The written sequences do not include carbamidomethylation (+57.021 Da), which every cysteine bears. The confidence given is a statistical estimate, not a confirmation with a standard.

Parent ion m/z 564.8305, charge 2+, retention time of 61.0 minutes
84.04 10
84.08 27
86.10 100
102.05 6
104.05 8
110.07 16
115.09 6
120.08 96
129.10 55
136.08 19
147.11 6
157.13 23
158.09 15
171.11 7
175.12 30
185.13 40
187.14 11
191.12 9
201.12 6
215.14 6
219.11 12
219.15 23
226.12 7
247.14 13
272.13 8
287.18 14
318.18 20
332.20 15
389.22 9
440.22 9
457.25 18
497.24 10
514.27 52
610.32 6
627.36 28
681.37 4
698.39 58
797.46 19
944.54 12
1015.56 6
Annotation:
imm(L/I): 86.10
imm(F): 120.08
a2+: 157.13
y1-NH3+: 158.09
internal VA: 171.11
y1+: 175.12
b2+: 185.13
internal AF-CO: 191.12
internal AF: 219.11
internal FV-CO: 219.15
internal GPA: 226.12
internal FV: 247.14
y2-NH3+: 272.13
internal AFV: 318.18
b3+: 332.20
internal AFVA: 389.22
y4-NH3+: 440.22
y4+: 457.25
y5-NH3+: 497.24
y5+: 514.27
y6-NH3+: 610.32
y6+: 627.36
y7-NH3+: 681.37
y7+: 698.39
y8+: 797.46
y9+: 944.54
y10+: 1015.56
Candidates:
1) IAFVALGPANR | 0.99
Formula: C52H85N15O13
Calculated monoisotopic mass: 1127.6451 Da
Error: +1.2 ppm
Bond coverage: 8 of 10
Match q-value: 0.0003
Precursor neutral mass: 1127.646 Da
Order taken from the database: P8-N10

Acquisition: Sample source (organism): Hyphomicrobium sp. MC8b. The sample: strain: MC8b; material: cells; medium: mineral minimal medium; time: exponential phase; genome: PRJEB40967. Protease: trypsin. Data acquired on Q Exactive HF.